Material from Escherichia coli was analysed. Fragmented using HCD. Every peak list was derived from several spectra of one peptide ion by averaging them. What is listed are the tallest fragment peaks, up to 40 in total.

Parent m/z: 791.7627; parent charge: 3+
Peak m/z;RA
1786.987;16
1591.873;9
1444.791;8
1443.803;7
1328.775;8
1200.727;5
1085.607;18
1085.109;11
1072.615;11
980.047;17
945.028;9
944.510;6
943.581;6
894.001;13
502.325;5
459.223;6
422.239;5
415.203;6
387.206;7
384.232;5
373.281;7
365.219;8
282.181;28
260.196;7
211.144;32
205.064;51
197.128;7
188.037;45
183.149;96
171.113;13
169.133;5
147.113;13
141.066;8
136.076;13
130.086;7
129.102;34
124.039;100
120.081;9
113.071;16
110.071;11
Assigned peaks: 147.11 y1 | 260.20 y2 | 373.28 y3 | 502.33 y4 | 943.58 y8 | 1072.62 y9 | 1200.73 y10 | 1328.78 y12 | 1443.80 y13 | 1786.99 y16 | 894.00 y16++ | 980.05 y18++ | 1085.11 y20++ | 205.06 b2 | 415.20 b4 | 129.10 y1-H2O | 130.09 y1-NH3 | 141.07 b2-CH4SO | 422.24 b5-CH4SO | 387.21 a4 | 282.18 int(PIA) | 459.22 int(PVFD) | 120.08 imm(F) | 1085.61 y20++ iso1 | 1444.79 y13 iso1
Assignment: GM[Oxidation]PIATPVFDGAKEAEIKELLK (very high)
Modifications: oxidation on M2
Calculated monoisotopic mass: 2372.2661 Da
From protein: DNA-directed RNA polymerase subunit beta (rpoB, P0A8V2)
Position in protein: 1179-1200
Stretches of unproven order: G1-M2, P3-I4, A5-T6, P7-F9, G11-A12, A15-K18